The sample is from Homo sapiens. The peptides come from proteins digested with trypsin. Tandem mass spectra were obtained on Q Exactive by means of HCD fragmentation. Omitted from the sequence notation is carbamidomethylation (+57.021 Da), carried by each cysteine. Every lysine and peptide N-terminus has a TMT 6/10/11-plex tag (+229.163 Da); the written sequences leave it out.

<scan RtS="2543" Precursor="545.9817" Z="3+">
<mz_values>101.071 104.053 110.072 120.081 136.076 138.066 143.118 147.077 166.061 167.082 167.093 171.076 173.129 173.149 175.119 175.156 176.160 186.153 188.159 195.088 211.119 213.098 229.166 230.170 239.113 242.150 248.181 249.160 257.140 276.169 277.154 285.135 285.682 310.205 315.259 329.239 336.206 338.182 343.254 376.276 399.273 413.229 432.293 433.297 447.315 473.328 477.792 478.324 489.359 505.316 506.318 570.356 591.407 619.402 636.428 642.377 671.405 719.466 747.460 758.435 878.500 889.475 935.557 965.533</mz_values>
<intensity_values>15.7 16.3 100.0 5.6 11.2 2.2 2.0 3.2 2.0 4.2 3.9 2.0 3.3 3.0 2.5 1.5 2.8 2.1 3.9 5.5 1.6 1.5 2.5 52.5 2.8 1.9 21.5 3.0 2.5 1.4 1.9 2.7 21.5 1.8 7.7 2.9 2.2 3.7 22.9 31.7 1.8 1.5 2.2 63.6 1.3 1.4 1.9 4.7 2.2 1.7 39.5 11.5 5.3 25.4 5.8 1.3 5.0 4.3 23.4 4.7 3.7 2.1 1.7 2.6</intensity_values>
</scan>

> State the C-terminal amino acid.
K, that is, lysine.

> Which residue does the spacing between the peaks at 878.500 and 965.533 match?
Gap of 87.033 observed, consistent with residue mass 87.032 for serine (S).

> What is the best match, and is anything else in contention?
LYLQMSTHGK
Confidence in the match: 0.99

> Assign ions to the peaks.
376.276 y1
433.297 y2
570.356 y3
285.682 y3²⁺
671.405 y4
336.206 y4²⁺
758.435 y5
889.475 y6
343.254 b1
506.318 b2
619.402 b3
747.460 b4
878.500 b5
965.533 b6
315.259 a1
478.324 a2
591.407 a3
719.466 a4
167.093 internal HG-CO
195.088 internal HG
211.119 internal TH-CO
239.113 internal TH
242.150 internal LQ
249.160 internal YL-CO
277.154 internal YL
101.071 Imm-Q
104.053 Imm-M
110.072 Imm-H
136.076 Imm-Y
230.170 tag ion

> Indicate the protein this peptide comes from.
Cartilage acidic protein 1 (CRTAC1, Q9NQ79), residues 319 to 328.

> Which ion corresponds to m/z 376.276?
The ion at m/z 376.276 is y1, corresponding to the last residue (K), charge 1+.